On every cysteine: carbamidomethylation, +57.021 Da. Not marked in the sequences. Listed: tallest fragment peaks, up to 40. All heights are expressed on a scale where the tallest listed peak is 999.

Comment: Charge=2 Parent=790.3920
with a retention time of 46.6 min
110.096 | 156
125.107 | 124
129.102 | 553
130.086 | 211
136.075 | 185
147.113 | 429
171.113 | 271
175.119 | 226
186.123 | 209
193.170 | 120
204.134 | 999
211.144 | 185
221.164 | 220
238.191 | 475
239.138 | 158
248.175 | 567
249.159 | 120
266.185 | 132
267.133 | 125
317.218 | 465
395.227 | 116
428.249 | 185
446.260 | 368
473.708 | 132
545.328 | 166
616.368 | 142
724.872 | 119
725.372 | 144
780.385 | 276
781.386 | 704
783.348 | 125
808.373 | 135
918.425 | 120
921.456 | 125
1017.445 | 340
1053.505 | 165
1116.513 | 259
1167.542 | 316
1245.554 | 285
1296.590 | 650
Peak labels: 147.113 -> y1+, 204.134 -> y2+, 317.218 -> y3+, 446.260 -> y4+, 545.328 -> y5+, 616.368 -> y6+, 1053.505 -> y9+, 1167.542 -> y10+, 1296.590 -> y11+, 171.113 -> b1+, 129.102 -> y1-H2O+, 130.086 -> y1-NH3+, 186.123 -> y2-H2O+, 428.249 -> y4-H2O+, 266.185 -> b2-H2O+, 395.227 -> b3-H2O+, 783.348 -> b6-H2O+, 473.708 -> b7-H2O++, 1017.445 -> b8-H2O+, 1116.513 -> b9-H2O+, 1245.554 -> b10-H2O+, 781.386 -> p-H2O++, 136.075 -> Imm-Y
Putative peptide: [Acetyl]-KIENCNYAVELGK (low); [Acetyl]-KLENCNYAVELGK (low)
Leucine and isoleucine cannot be told apart here.
Measured neutral mass: 1578.769 Da

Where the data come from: The sample analysed here came from Homo sapiens. Sample conditions: clinical group: histologically normal; time: adult; material: CD8+ T cells; extract: SDS-PAGE gel protein fractionation; method: gel fractionation, LTQ Orbitrap Elite; fraction: 12. The peptides come from proteins digested with trypsin. Fragment ions were generated by HCD.